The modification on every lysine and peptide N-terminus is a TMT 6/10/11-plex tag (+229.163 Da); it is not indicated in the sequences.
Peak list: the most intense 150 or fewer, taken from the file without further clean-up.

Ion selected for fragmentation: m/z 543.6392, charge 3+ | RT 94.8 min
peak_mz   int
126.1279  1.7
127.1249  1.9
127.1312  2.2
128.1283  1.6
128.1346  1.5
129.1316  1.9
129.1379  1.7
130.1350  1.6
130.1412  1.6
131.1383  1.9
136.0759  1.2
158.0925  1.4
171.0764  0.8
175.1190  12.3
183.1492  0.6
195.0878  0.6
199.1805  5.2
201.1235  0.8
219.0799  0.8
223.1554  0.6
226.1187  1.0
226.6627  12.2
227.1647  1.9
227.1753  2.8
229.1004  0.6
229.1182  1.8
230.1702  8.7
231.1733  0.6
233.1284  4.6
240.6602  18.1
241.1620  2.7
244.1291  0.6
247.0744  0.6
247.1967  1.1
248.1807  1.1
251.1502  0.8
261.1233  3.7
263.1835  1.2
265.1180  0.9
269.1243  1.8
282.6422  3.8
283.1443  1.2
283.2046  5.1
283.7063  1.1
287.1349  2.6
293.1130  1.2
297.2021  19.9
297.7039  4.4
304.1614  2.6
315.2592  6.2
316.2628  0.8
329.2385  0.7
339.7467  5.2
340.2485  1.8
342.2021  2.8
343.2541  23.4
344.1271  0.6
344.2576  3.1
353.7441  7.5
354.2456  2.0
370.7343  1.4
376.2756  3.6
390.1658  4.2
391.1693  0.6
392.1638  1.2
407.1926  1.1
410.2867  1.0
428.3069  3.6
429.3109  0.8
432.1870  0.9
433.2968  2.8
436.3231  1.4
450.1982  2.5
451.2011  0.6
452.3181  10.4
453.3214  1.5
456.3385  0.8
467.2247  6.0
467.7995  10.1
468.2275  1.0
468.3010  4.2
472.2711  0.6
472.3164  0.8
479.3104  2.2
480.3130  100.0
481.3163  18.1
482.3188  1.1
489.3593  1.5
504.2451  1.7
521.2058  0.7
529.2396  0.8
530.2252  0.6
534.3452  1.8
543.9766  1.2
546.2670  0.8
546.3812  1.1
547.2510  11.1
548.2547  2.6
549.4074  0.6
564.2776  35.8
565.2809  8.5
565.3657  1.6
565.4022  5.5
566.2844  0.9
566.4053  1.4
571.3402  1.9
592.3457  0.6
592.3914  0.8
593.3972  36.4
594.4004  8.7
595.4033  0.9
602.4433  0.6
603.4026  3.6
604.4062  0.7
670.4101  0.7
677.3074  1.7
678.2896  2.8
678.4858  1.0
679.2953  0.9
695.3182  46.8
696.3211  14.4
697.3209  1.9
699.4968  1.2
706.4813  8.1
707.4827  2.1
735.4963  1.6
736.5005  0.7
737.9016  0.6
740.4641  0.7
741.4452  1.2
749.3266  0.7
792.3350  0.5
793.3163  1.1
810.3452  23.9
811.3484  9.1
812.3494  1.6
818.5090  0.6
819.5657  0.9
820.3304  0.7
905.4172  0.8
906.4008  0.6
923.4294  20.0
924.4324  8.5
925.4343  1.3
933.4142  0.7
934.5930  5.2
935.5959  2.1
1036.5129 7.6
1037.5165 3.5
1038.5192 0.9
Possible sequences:
#1 LHLLLDMPYER (99%)
Modified residues: only the fixed ones
Theoretical neutral mass: 1627.8959 Da
Share of listed intensity explained: 88%
Bond coverage: 10 of 10
Source protein: Phagocyte signaling-impaired protein (psidin, Q9VDQ7)
Location: 743-753
Measured neutral mass: 1627.896 Da
Peak annotations: {"175.1190": "y1", "304.1614": "y2", "467.2247": "y3", "564.2776": "y4", "282.6422": "y4++", "695.3182": "y5", "810.3452": "y6", "923.4294": "y7", "1036.5129": "y8", "343.2541": "b1", "480.3130": "b2", "240.6602": "b2++", "593.3972": "b3", "297.2021": "b3++", "706.4813": "b4", "353.7441": "b4++", "819.5657": "b5", "410.2867": "b5++", "934.5930": "b6", "467.7995": "b6++", "158.0925": "y1-NH3", "287.1349": "y2-NH3", "450.1982": "y3-NH3", "546.2670": "y4-H2O", "547.2510": "y4-NH3", "677.3074": "y5-H2O", "678.2896": "y5-NH3", "792.3350": "y6-H2O", "793.3163": "y6-NH3", "905.4172": "y7-H2O", "906.4008": "y7-NH3", "315.2592": "a1", "452.3181": "a2", "565.4022": "a3", "678.4858": "a4", "199.1805": "int. LL-CO", "201.1235": "int. LD-CO", "219.0799": "int. DM-CO", "223.1554": "int. HL-CO", "227.1753": "int. LL", "229.1004": "int. MP", "229.1182": "int. LD", "233.1284": "int. PY-CO", "247.0744": "int. DM", "251.1502": "int. HL", "261.1233": "int. PY", "265.1180": "int. YE-CO", "293.1130": "int. YE", "342.2021": "int. LLD", "344.1271": "int. DMP", "390.1658": "int. PYE", "392.1638": "int. MPY", "521.2058": "int. MPYE", "136.0759": "imm Y", "230.1702": "cleaved tag", "126.1279": "reporter", "127.1249": "reporter", "127.1312": "reporter", "128.1283": "reporter", "128.1346": "reporter", "129.1316": "reporter", "129.1379": "reporter", "130.1350": "reporter", "130.1412": "reporter", "131.1383": "reporter", "231.1733": "cleaved tag M+1", "241.1620": "b2++ M+1", "283.1443": "y4++ M+1", "297.7039": "b3++ M+1", "316.2628": "a1 M+1", "344.2576": "b1 M+1", "354.2456": "b4++ M+1", "391.1693": "int. PYE M+1", "451.2011": "y3-NH3 M+1", "453.3214": "a2 M+1", "468.2275": "y3 M+1", "468.3010": "b6++ M+1", "481.3163": "b2 M+1", "482.3188": "b2 M+2", "548.2547": "y4-NH3 M+1", "565.2809": "y4 M+1", "566.2844": "y4 M+2", "566.4053": "a3 M+1", "594.4004": "b3 M+1", "595.4033": "b3 M+2", "679.2953": "y5-NH3 M+1", "696.3211": "y5 M+1", "697.3209": "y5 M+2", "707.4827": "b4 M+1", "811.3484": "y6 M+1", "812.3494": "y6 M+2", "924.4324": "y7 M+1", "925.4343": "y7 M+2", "935.5959": "b6 M+1", "1037.5165": "y8 M+1", "1038.5192": "y8 M+2"}

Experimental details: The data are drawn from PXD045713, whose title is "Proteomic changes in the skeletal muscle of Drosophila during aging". The sample under study is from Drosophila melanogaster. Recorded for this sample: run type: fraction series; strain: w1118; material: thorax (skeletal muscle), male; mixed conditions: age 1 week and 8 weeks; fraction: 15. The sample was digested using trypsin. Acquired on Orbitrap Fusion with HCD.